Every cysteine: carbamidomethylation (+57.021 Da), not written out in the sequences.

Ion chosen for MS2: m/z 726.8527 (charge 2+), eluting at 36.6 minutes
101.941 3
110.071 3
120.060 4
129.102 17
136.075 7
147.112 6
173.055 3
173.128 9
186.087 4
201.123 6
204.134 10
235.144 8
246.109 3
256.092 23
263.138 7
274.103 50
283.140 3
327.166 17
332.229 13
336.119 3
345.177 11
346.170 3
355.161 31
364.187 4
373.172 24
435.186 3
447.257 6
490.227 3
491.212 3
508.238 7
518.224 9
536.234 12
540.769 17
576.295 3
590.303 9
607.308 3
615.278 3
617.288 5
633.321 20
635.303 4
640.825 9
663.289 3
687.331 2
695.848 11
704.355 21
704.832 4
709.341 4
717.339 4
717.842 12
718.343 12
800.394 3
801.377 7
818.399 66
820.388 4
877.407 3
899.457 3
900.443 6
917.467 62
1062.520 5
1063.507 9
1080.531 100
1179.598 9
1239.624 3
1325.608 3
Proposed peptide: GDTVYVNAGEDKGK
Conf.: 99%
Modified residues: none
Molecular formula: C61H97N17O24
Monoisotopic mass: 1451.6892 Da
Backbone bonds with an ion: 12 of 13
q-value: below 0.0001
Observed mass: 1451.691 Da
Order taken from the database: G1-D2
Identified fragments: 147.112 = y1, 204.134 = y2, 332.229 = y3, 447.257 = y4, 576.295 = y5, 633.321 = y6, 704.355 = y7, 818.399 = y8, 917.467 = y9, 1080.531 = y10, 540.769 = y10++, 1179.598 = y11, 590.303 = y11++, 640.825 = y12++, 173.055 = b2, 274.103 = b3, 373.172 = b4, 536.234 = b5, 635.303 = b6, 820.388 = b8, 877.407 = b9, 129.102 = y1-H2O, 687.331 = y7-NH3, 800.394 = y8-H2O, 801.377 = y8-NH3, 899.457 = y9-H2O, 900.443 = y9-NH3, 1062.520 = y10-H2O, 1063.507 = y10-NH3, 256.092 = b3-H2O, 355.161 = b4-H2O, 518.224 = b5-H2O, 617.288 = b6-H2O, 246.109 = a3, 345.177 = a4, 508.238 = a5, 607.308 = a6, 717.842 = precursor-H2O++, 718.343 = precursor-NH3++, 173.128 = int TV-CO, 186.087 = int NA, 201.123 = int TV, 235.144 = int VY-CO, 263.138 = int VY, 364.187 = int TVY, 136.075 = immonium Y

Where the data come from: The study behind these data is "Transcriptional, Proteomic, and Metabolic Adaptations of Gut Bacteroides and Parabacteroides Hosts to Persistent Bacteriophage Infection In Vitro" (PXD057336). Peptides were generated by digestion with trypsin. The mass spectrometer used was Orbitrap Exploris 480, with HCD as the fragmentation method.